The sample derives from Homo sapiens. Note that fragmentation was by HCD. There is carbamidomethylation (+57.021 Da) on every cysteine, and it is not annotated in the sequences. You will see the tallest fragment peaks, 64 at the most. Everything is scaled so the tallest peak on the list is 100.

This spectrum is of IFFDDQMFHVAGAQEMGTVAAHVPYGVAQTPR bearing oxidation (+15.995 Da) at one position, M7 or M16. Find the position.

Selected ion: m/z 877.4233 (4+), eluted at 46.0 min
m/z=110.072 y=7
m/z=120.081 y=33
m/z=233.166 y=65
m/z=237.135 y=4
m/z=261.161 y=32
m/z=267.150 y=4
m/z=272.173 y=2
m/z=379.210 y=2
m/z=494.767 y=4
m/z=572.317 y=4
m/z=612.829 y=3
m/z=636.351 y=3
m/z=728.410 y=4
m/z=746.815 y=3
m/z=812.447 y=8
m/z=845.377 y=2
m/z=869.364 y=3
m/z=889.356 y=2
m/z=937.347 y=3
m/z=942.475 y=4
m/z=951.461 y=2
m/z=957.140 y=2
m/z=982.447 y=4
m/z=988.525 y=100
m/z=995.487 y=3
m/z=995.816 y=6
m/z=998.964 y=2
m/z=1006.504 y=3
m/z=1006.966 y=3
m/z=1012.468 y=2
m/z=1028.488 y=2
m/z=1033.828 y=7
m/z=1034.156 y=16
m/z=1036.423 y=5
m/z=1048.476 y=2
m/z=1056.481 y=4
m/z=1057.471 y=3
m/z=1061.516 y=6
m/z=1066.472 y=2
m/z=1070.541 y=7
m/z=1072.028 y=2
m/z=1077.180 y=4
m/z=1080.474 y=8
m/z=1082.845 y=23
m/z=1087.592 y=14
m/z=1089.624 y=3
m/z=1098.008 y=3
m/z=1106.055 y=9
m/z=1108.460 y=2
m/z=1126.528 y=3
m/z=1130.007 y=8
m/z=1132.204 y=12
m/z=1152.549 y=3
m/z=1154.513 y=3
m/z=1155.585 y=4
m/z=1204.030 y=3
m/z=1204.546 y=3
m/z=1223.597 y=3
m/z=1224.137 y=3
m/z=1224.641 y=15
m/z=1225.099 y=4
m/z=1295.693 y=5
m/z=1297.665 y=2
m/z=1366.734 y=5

What is seen for y21++ at 1070.541, y22++ at 1106.055 and y23++ at 1155.585 fits M7 and does not fit M16. The modification lies on M7, hence IFFDDQM[Oxidation]FHVAGAQEMGTVAAHVPYGVAQTPR.

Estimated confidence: high
Explained peaks: 272.173 = y2 | 572.317 = y5 | 728.410 = y7 | 988.525 = y9 | 494.767 = y9++ | 1087.592 = y10 | 1224.641 = y11 | 612.829 = y11++ | 1295.693 = y12 | 1366.734 = y13 | 812.447 = y16++ | 942.475 = y18++ | 1006.504 = y19++ | 1070.541 = y21++ | 1106.055 = y22++ | 1155.585 = y23++ | 1224.137 = y24++ | 1297.665 = y25++ | 957.140 = y27+++ | 995.487 = y28+++ | 1033.828 = y29+++ | 1082.845 = y30+++ | 261.161 = b2 | 1061.516 = y21-H2O++ | 233.166 = a2 | 237.135 = int(HV) | 379.210 = int(VAAH) | 110.072 = imm. H | 120.081 = imm. F | 995.816 = y28+++ isotope | 1034.156 = y29+++ isotope